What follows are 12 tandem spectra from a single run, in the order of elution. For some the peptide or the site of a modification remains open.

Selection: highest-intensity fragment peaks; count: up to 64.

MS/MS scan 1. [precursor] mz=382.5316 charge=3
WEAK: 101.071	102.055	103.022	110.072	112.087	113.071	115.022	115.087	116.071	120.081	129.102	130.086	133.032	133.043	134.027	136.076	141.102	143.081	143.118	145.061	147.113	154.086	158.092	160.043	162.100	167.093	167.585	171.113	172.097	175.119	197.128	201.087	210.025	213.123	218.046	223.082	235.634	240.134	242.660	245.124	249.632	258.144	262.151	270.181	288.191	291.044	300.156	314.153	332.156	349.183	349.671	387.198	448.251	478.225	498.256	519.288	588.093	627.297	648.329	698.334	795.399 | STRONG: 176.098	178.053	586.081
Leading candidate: [Carbamidomethyl]-RHFEAVSSR (45%); else RH[Carbamidomethyl]FEAVSSR (25%); else other (30%)
The doubt is over which residue is modified.
Neutral mass: 1144.573 Da
Annotation for the first candidate: 102.06 immonium E, 110.07 immonium H, 112.09 immonium R-NH3, 120.08 immonium F, 143.12 internal AV-CO, 158.09 y1-NH3, 167.09 b2-H2O²⁺, 167.59 b2-NH3²⁺, 171.11 internal AV, 175.12 y1, 176.10 b2²⁺, 201.09 internal EA, 240.13 internal AVS-H2O, 245.12 y2-NH3, 249.63 b3²⁺, 258.14 internal AVS, 262.15 y2, 300.16 internal EAV, 314.15 b4²⁺, 332.16 y3-NH3, 349.18 y3, 349.67 b5²⁺, 448.25 y4, 498.26 b3, 519.29 y5, 627.30 b4, 648.33 y6, 698.33 b5, 795.40 y7

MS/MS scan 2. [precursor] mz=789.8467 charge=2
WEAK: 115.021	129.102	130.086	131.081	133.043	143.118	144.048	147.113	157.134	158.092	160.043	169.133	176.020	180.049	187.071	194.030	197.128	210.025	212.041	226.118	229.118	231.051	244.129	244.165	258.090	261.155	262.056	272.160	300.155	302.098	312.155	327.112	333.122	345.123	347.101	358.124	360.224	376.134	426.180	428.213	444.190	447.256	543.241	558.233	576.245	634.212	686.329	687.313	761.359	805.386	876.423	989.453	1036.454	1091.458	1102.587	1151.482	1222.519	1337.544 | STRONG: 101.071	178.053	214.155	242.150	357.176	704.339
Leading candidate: [Carbamidomethyl]-ALDADC[Carbamidomethyl]ATPC[Carbamidomethyl]SVNK (70%); else other (30%)
Neutral mass: 1577.679 Da
Annotation: 101.07 a1, 129.10 y1-H2O, 130.09 y1-NH3, 133.04 immonium C(cam), 147.11 y1, 187.07 internal DA, 214.16 a2, 229.12 internal LD, 242.15 b2, 244.13 y2-NH3, 258.09 internal PC[Carbamidomethyl], 261.16 y2, 300.16 internal LDA, 302.10 internal DAD, 327.11 internal PC[Carbamidomethyl]S-H2O, 333.12 internal C[Carbamidomethyl]AT, 345.12 internal PC[Carbamidomethyl]S, 347.10 internal ADC[Carbamidomethyl], 357.18 b3, 360.22 y3, 428.21 b4, 444.19 internal PC[Carbamidomethyl]SV, 447.26 y4, 543.24 b5, 558.23 internal PC[Carbamidomethyl]SVN, 576.25 y10²⁺, 686.33 y6-H2O, 687.31 y6-NH3, 704.34 y6, 805.39 y7, 876.42 y8, 1036.45 y9, 1151.48 y10, 1222.52 y11, 1337.54 y12

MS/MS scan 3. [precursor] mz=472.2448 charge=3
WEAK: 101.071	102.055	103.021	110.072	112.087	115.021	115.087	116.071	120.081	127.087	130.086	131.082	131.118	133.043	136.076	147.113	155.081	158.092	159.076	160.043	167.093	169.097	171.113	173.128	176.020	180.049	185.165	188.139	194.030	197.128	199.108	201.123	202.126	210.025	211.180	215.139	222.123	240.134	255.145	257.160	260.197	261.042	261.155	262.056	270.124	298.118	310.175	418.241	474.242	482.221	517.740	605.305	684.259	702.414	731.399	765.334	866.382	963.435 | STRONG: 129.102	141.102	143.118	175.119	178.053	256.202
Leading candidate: [Carbamidomethyl]-IIPAPTC[Carbamidomethyl]HGTYK (90%)
Formula: C63H99N17O18S; Theoretical neutral mass: 1413.7075 Da; Neutral mass: 1413.713 Da
Annotation: 110.07 immonium H, 129.10 y1-H2O, 130.09 y1-NH3, 131.08 internal GT-CO, 133.04 immonium C(cam), 136.08 immonium Y, 141.10 internal PA-CO, 143.12 a1, 147.11 y1, 159.08 internal GT, 169.10 internal PA, 171.11 b1, 199.11 internal PT, 256.20 a2, 310.18 y2, 474.24 b8²⁺, 482.22 y8²⁺, 517.74 y9²⁺, 605.31 y5, 765.33 y6, 866.38 y7, 963.44 y8

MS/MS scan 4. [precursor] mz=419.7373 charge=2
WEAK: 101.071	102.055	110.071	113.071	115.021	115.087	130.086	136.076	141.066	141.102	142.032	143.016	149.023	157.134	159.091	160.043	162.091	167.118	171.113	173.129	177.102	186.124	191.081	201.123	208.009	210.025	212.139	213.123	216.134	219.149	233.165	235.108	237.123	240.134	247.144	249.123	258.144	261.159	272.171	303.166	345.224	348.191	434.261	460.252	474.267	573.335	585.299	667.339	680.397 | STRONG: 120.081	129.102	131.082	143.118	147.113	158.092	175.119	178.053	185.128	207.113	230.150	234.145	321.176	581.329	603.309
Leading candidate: [Carbamidomethyl]-TVFISSK (85%); else other (15%)
Formula: C38H63N9O12; Theoretical neutral mass: 837.4596 Da; Neutral mass: 837.460 Da
Annotation: 120.08 immonium F, 129.10 y1-H2O, 130.09 y1-NH3, 131.08 a1, 147.11 y1, 216.13 y2-H2O, 230.15 a2, 234.15 y2, 240.13 b2-H2O, 258.14 b2, 303.17 y3-H2O, 321.18 y3, 348.19 internal FIS, 434.26 y4, 581.33 y5, 680.40 y6

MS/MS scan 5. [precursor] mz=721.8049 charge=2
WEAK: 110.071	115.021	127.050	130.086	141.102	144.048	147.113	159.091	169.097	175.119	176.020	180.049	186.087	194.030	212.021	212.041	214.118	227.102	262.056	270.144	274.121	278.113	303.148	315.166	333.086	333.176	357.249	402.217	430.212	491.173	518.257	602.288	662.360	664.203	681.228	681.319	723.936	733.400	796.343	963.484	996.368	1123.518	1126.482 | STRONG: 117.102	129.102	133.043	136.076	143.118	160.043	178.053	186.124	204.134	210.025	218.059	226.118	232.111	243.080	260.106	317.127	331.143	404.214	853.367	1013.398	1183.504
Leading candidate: VC[Carbamidomethyl]GLC[Carbamidomethyl]GDYNAE[Carbamidomethyl]K (75%); else other (25%)
Neutral mass: 1441.595 Da
Annotation: 129.10 y1-H2O, 130.09 y1-NH3, 133.04 immonium C(cam), 136.08 immonium Y, 147.11 y1, 232.11 a2, 260.11 b2, 315.17 y2-H2O, 317.13 b3, 331.14 internal C[Carbamidomethyl]GL, 333.09 internal C[Carbamidomethyl]GD, 333.18 y2, 402.22 a4, 404.21 y3, 430.21 b4, 491.17 internal C[Carbamidomethyl]GLC[Carbamidomethyl], 518.26 y4, 681.32 y5, 796.34 y6, 853.37 y7, 996.37 y8-NH3, 1013.40 y8, 1126.48 y9, 1183.50 y10

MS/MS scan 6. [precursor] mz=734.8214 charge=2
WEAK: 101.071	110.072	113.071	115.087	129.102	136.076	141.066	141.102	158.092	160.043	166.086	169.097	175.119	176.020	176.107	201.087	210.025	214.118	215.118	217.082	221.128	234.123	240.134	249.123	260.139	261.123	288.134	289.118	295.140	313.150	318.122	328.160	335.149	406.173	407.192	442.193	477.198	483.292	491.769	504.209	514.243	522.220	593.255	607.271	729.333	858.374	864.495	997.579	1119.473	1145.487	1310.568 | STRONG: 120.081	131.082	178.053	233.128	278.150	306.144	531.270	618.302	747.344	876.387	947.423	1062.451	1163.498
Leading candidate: [Carbamidomethyl]-TFTDAEESPVC[Carbamidomethyl]R (80%); else other (20%)
Neutral mass: 1467.628 Da
Annotation: 120.08 immonium F, 131.08 a1, 158.09 y1-NH3, 175.12 y1, 201.09 internal AE, 217.08 internal TD, 221.13 internal FT-CO, 249.12 internal FT, 278.15 a2, 288.13 b2-H2O, 306.14 b2, 318.12 y2-NH3, 335.15 y2, 407.19 b3, 504.21 b4-H2O, 514.24 y4-NH3, 522.22 b4, 531.27 y4, 593.26 b5, 618.30 y5, 729.33 y6-H2O, 747.34 y6, 858.37 y7-H2O, 876.39 y7, 947.42 y8, 1062.45 y9, 1145.49 y10-H2O, 1163.50 y10, 1310.57 y11

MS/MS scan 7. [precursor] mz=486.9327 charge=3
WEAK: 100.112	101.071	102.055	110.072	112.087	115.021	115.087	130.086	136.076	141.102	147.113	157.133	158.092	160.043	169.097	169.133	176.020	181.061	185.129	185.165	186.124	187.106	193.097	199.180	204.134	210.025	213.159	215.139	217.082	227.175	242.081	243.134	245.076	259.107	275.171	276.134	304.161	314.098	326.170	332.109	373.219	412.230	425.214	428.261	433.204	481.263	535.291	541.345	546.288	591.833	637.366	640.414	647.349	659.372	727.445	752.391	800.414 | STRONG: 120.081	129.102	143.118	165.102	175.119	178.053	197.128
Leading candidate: FQLANVRPEGAAGK isolated at M+1 (80%); else other (20%)
Neutral mass: 1457.776 Da (M+1 peak)
Annotation: 101.07 immonium Q, 102.06 immonium E, 112.09 immonium R-NH3, 120.08 immonium F, 129.10 y1-H2O, 130.09 y1-NH3, 147.11 y1, 186.12 y2-H2O, 187.11 y2-NH3, 204.13 y2, 259.11 b2-NH3, 275.17 y3, 276.13 b2, 535.29 y11²⁺, 591.83 y12²⁺

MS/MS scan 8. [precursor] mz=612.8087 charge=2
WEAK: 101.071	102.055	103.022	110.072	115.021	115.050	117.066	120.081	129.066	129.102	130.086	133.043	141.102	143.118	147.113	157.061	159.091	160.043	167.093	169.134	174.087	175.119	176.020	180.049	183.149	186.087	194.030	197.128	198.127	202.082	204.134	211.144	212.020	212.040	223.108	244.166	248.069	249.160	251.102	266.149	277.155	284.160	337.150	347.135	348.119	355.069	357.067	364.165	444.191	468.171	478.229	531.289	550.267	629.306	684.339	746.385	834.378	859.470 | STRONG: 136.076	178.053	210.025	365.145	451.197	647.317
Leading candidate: NSYLVPVSC[Carbamidomethyl]GK isolated at M+1 (99%)
Formula: C53H86N14O17S; Theoretical neutral mass: 1222.6016 Da; Neutral mass: 1223.603 Da (M+1 peak)
Annotation: 129.10 y1-H2O, 130.09 y1-NH3, 133.04 immonium C(cam), 136.08 immonium Y, 147.11 y1, 169.13 internal VP-CO, 174.09 a2, 197.13 internal VP, 202.08 b2, 204.13 y2, 223.11 internal SY-CO, 248.07 internal SC[Carbamidomethyl], 249.16 internal YL-CO, 251.10 internal SY, 266.15 internal PVS-H2O, 277.16 internal YL, 284.16 internal PVS, 337.15 a3, 347.14 b3-H2O, 348.12 b3-NH3, 364.17 y3, 365.15 b3, 444.19 internal PVSC[Carbamidomethyl], 451.20 y4, 478.23 b4, 550.27 y5, 629.31 y6-H2O, 647.32 y6, 746.39 y7, 859.47 y8

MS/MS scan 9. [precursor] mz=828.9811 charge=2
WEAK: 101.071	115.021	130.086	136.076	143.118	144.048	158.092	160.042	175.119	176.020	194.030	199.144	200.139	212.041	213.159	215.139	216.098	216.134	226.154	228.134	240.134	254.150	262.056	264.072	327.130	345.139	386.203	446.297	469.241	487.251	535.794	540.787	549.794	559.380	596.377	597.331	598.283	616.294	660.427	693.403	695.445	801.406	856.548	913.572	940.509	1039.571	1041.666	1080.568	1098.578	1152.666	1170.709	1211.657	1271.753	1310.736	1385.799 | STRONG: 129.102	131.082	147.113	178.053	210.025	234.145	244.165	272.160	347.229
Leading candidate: [Carbamidomethyl]-TINTEKGPVTIVISK (55%); else other (45%)
Neutral mass: 1655.948 Da
Annotation: 129.10 y1-H2O, 130.09 y1-NH3, 131.08 a1, 147.11 y1, 200.14 internal IN-CO, 213.16 internal IV, 215.14 internal TI, 216.10 internal NT, 216.13 y2-H2O, 228.13 internal IN, 234.15 y2, 244.17 a2, 254.15 b2-H2O, 272.16 b2, 327.13 internal NTE-H2O, 345.14 internal NTE, 347.23 y3, 386.20 b3, 446.30 y4, 469.24 b4-H2O, 487.25 b4, 540.79 b10-H2O²⁺, 549.79 b10²⁺, 559.38 y5, 597.33 b11-H2O²⁺, 598.28 b5-H2O, 616.29 b5, 660.43 y6, 693.40 y13²⁺, 801.41 b7, 856.55 y8, 913.57 y9, 1041.67 y10, 1080.57 b10-H2O, 1098.58 b10, 1170.71 y11, 1211.66 b11, 1271.75 y12, 1310.74 b12, 1385.80 y13

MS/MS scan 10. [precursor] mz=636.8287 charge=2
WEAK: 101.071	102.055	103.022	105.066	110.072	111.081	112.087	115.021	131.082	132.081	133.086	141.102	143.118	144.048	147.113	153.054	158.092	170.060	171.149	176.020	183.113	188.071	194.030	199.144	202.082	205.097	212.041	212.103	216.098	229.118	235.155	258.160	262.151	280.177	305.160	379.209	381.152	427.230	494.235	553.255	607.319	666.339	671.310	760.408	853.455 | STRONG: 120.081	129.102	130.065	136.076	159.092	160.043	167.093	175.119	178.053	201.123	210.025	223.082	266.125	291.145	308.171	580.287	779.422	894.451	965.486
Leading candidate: IH[Carbamidomethyl]ADLIAC[Carbamidomethyl]FR (75%); else other (25%)
Neutral mass: 1271.643 Da
Annotation: 110.07 immonium H, 112.09 immonium R-NH3, 120.08 immonium F, 158.09 y1-NH3, 175.12 y1, 280.18 a2, 305.16 y2-NH3, 308.17 b2, 379.21 b3, 381.15 internal H[Carbamidomethyl]AD, 494.24 b4, 553.26 y4, 580.29 y9²⁺, 607.32 b5, 666.34 y5, 779.42 y6, 894.45 y7, 965.49 y8

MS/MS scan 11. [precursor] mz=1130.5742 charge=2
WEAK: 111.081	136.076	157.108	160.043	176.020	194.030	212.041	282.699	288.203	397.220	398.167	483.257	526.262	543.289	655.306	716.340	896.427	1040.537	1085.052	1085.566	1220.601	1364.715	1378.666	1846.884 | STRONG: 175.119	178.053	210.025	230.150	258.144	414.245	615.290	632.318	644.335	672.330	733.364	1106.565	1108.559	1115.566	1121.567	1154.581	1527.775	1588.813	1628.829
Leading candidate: [Carbamidomethyl]-SIREEPLSANPLYTPSC[Carbamidomethyl]LR (75%); else other (25%)
Neutral mass: 2259.134 Da
Annotation: 136.08 immonium Y, 157.11 y1-H2O, 175.12 y1, 230.15 a2, 258.14 b2, 288.20 y2, 397.22 b3-NH3, 414.25 b3, 483.26 internal PLSAN, 526.26 b4-NH3, 543.29 b4, 615.29 y5-NH3, 632.32 y5, 644.34 a5, 655.31 b5-NH3, 672.33 b5, 716.34 y6-NH3, 733.36 y6, 896.43 y7, 1040.54 b9, 1106.57 y9, 1121.57 precursor-H2O²⁺, 1154.58 b10, 1220.60 y10, 1364.72 b12, 1378.67 y12, 1527.78 b13, 1588.81 y14, 1628.83 b14, 1846.88 y16

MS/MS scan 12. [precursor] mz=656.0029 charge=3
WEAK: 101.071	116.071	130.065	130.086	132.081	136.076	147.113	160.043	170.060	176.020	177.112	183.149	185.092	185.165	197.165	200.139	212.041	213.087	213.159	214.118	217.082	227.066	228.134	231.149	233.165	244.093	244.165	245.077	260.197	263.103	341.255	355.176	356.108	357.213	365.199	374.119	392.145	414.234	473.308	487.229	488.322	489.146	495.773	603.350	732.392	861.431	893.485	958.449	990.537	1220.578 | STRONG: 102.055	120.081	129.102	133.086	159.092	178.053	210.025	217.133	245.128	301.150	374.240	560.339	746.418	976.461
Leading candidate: KVLFDEEDPFWSVNIK (99%)
Formula: C93H136N20O27; Theoretical neutral mass: 1964.9884 Da; Neutral mass: 1964.987 Da
Annotation: 102.06 immonium E, 120.08 immonium F, 129.10 y1-H2O, 130.09 y1-NH3, 147.11 y1, 159.09 immonium W, 185.09 internal DP-CO, 185.17 internal VL-CO, 200.14 internal NI-CO, 213.09 internal DP, 213.16 internal VL, 214.12 internal VN, 217.08 internal DE-CO, 217.13 internal PF-CO, 227.07 internal DE-H2O, 228.13 internal NI, 245.08 internal DE, 245.13 internal PF, 260.20 y2, 263.10 internal FD, 301.15 internal SVN, 341.26 b3, 356.11 internal DEE-H2O, 357.21 y3-NH3, 365.20 y6-NH3²⁺, 374.12 internal DEE, 374.24 y3, 392.15 internal FDE, 414.23 internal SVNI, 473.31 y4, 487.23 internal WSVN, 488.32 b4, 489.15 internal DEED, 495.77 y8²⁺, 560.34 y5, 603.35 b5, 732.39 b6, 746.42 y6, 861.43 b7, 893.49 y7, 958.45 b8-H2O, 976.46 b8, 990.54 y8, 1220.58 b10

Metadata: Origin (species): Macrostomum lignano. Sample conditions: strain: DV1; material: adhesive footprints. The protease here was trypsin. Measured on Q Exactive (HCD).